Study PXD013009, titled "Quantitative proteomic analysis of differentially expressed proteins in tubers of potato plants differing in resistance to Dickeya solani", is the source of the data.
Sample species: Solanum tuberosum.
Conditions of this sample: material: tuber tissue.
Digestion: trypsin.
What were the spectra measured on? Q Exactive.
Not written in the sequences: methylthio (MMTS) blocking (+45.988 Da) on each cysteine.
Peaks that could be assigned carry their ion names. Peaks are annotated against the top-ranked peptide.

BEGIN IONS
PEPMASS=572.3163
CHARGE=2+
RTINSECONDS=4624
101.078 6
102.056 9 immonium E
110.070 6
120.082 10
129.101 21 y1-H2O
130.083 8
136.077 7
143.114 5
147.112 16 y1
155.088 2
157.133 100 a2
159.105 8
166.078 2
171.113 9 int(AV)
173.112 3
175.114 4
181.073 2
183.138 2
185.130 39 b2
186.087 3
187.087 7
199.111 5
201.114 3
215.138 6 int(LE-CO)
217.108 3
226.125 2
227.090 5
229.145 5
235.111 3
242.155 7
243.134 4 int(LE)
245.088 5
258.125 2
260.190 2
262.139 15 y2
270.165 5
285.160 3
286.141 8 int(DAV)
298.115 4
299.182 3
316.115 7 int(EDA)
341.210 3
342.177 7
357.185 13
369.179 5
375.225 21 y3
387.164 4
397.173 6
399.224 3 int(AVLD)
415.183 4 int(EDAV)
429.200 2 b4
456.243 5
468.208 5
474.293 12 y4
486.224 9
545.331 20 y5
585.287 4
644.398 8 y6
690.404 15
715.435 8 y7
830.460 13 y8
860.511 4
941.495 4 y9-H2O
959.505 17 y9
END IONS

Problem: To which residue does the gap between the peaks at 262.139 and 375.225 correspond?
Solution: The gap is 113.086, which matches leucine or isoleucine (L/I), residue mass 113.084.

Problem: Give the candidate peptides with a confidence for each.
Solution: ALEDAVAVLDK (confidence 99%)

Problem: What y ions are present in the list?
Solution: y1, y2, y3, y4, y5, y6, y7, y8 and y9.

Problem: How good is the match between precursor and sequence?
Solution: The m/z calculates to 572.3164, so the error is -0.2 ppm.

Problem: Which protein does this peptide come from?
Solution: T-complex protein 1 subunit gamma (KY290_025875, A0ABQ7UXX5), residues 127 to 137; number of other genes with the same peptide: 1.

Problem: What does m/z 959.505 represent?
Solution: The ion observed at m/z 959.505 is y9. It represents the last 9 residues (EDAVAVLDK), charge 1+.